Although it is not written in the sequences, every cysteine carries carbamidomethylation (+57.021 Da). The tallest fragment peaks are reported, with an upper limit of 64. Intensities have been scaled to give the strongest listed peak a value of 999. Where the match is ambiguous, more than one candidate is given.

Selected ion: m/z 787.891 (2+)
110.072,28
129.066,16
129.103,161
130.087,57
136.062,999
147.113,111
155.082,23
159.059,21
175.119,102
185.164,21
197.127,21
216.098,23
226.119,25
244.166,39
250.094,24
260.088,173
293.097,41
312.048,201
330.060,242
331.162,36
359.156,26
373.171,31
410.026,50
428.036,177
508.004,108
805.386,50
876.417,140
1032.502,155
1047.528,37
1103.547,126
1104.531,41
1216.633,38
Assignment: SGDVLAGVAAESSQQR - 0.90
Modified residues: none
Molecular formula: C63H107N21O26
Monoisotopic mass: 1573.7696 Da
Explained intensity: 25%
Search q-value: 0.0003
Observed mass: 1573.767 Da
Residues the ladder does not order: S1-D3, G7-V8, A10-Q15
Fragment matches: 175.119 y1 | 805.386 y7 | 876.417 y8 | 1032.502 y10 | 1103.547 y11 | 1216.633 y12 | 260.088 b3 | 359.156 b4 | 331.162 a4

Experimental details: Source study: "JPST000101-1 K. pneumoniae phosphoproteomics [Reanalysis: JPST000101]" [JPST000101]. The sample was obtained from Klebsiella pneumoniae. Phosphoproteomics of bacteria using a phosphopeptide enrichment protocol designed to identify over 1000 phosphopeptides from a single bacterial sample, used to define serine/threonine phosphorylation motifs. Experimental condition: extract: phosphopeptide enrichment. The protein sample was treated with trypsin for digestion. Spectra were acquired on TripleTOF 5600.